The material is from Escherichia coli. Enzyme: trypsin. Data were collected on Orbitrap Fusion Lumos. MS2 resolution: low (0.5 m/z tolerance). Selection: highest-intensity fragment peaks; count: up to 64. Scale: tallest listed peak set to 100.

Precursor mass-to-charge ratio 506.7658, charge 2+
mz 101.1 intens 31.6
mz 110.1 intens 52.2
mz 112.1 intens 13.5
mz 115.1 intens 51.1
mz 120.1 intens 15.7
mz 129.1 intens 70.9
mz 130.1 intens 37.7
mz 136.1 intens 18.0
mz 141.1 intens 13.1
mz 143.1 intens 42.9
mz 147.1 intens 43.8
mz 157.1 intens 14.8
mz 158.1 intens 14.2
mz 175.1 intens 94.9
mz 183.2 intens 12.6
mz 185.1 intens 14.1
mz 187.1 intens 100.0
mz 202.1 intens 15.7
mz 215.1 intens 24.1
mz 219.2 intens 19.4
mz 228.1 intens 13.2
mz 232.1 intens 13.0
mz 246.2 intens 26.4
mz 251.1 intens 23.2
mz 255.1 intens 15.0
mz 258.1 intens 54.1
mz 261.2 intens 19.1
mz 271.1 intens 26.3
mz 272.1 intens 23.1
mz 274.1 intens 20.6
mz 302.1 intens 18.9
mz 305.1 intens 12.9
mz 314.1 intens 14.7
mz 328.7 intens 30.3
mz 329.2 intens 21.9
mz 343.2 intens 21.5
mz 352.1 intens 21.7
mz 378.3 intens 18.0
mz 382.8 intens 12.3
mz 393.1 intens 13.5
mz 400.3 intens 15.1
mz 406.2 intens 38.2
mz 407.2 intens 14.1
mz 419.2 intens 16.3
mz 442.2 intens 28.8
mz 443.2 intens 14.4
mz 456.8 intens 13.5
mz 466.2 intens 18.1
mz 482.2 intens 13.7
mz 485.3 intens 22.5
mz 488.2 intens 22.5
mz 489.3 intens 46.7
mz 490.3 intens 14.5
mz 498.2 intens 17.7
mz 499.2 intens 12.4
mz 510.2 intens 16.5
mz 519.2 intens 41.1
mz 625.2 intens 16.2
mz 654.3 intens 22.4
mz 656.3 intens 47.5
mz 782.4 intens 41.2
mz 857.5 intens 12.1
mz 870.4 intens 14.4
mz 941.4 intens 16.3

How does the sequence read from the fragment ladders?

In neutral form, the 2+ precursor at m/z 506.7658 has a mass of 1011.517 Da.

In the y series, reading runs from the C-terminus and begins at water plus a proton (19.018):
y1 147.1: +128.1 = K/Q
y2 246.2: +99.1 = V
y3 406.2: +160.0 = C(+57.02)
y4 519.2: +113.0 = L/I
y5 656.3: +137.1 = H
y7 870.4: +214.1 = a gap consistent with D + V, or L/I + T
y8 941.4: +71.0 = A
The last y ion falls 71.1 short of MH+, which corresponds to A

Series: b; read from: N-terminus; start: a proton (1.007):
b2 143.1: +142.1 = maybe A + A
b3 258.1: +115.0 = D

b 258.1 plus y 656.3 differs from the neutral mass plus two protons by 99.1 = V

AADVHLC[Carbamidomethyl]VK, calculated mass 1011.517 Da, is the peptide that was matched. These steps cannot tell L from I or K from Q.

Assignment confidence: high
Annotated peaks:
129.1,y1-H2O
258.1,b3
110.1,immonium H
115.1,a2
656.3,y5
147.1,y1
143.1,b2
519.2,y4
406.2,y3
328.7,y5²⁺
246.2,y2
466.2,a5
378.3,y6²⁺
941.4,y8
870.4,y7
407.2,y3 13C
228.1,y2-H2O